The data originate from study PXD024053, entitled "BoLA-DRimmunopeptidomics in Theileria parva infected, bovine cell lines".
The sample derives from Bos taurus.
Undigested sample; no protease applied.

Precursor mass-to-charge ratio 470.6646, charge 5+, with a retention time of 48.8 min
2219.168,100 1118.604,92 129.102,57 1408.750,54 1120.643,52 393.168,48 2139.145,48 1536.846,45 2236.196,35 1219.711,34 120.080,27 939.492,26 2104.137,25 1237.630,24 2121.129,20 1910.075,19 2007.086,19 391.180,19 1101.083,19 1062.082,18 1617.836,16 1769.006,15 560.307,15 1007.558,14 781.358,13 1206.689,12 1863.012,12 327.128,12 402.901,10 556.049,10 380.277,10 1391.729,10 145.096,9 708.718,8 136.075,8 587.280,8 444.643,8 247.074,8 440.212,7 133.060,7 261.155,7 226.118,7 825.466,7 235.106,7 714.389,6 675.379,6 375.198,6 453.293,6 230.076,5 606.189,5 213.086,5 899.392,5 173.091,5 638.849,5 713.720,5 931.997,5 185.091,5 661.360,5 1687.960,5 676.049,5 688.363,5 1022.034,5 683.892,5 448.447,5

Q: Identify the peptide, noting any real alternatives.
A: IPDNLFLKSDGRIKYTLNKN
Probability correct: 99%
Other possibilities: -

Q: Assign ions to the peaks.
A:
mz,ion
133.060,y1 +N
261.155,y2 +K
375.198,y3 +N
1206.689,y10
402.901,y10 3+
661.360,y11 2+ +D
1408.750,y12 +S
1536.846,y13 +K
825.466,y14 2+ +L
1910.075,y16 +LF
675.379,y17 3+ +N
2139.145,y18 +D
713.720,y18 3+
2236.196,y19 +P
1118.604,y19 2+
440.212,b4
1391.729,y12-NH3
2007.086,y17-NH3
2121.129,y18-H2O
2219.168,y19-NH3
185.091,int(PD-CO)
213.086,int(PD)
230.076,int(DN)
327.128,int(PDN)
587.280,int(PDNLF)
120.080,immonium F
136.075,immonium Y

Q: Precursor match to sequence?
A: The calculated m/z comes out at 470.6643, for an error of +0.6 ppm.

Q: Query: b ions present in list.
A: b4.